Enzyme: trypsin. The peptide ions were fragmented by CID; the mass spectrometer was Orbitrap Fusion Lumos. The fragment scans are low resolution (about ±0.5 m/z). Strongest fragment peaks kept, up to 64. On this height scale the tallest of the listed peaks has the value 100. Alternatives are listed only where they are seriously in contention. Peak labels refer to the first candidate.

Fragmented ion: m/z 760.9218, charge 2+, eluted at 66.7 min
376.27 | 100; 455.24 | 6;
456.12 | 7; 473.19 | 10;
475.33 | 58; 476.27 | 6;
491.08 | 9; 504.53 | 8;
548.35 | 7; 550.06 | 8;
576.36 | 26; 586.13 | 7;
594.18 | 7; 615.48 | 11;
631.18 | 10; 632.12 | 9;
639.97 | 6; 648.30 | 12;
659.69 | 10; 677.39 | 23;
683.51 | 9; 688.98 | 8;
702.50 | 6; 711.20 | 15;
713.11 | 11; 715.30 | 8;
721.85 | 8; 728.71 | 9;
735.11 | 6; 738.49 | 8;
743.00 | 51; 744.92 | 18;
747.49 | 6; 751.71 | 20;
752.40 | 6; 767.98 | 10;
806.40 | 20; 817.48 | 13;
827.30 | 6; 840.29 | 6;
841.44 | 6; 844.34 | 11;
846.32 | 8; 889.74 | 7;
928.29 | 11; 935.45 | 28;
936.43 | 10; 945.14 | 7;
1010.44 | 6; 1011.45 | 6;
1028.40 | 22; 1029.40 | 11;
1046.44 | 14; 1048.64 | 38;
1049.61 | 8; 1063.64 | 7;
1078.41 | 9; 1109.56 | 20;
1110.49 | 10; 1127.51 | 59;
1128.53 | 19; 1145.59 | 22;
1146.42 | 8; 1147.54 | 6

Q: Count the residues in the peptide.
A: It contains 12 residues.

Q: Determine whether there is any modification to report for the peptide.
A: Yes. On the peptide: a TMT 6/10/11-plex tag on K12.

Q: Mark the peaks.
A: 376.27: y1 +K[TMT6plex], 475.33: y2 +V, 576.36: y3 +T, 677.39: y4 +T, 806.40: y5 +E, 935.45: y6 +E, 1048.64: y7 +L, 473.19: b5, 715.30: b7 +LE, 844.34: b8 +E, 1046.44: b10 +TT, 1145.59: b11 +V, 455.24: b5-18, 456.12: b5-17, 827.30: b8-17, 1028.40: b10-18, 1127.51: b11-18, 476.27: y2 iso1, 936.43: y6 iso1, 1049.61: y7 iso1, 1146.42: b11 iso1

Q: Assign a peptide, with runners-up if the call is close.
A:
1. STANVLEETTVK[TMT6plex] | confident, 99%

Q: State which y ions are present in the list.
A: y1, y2, y3, y4, y5, y6 and y7.

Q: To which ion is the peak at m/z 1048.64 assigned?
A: Ion y7 is the peak at m/z 1048.64: the last 7 residues (LEETTVK), charge 1+.

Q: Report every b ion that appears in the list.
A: b5, b7, b8, b10 and b11.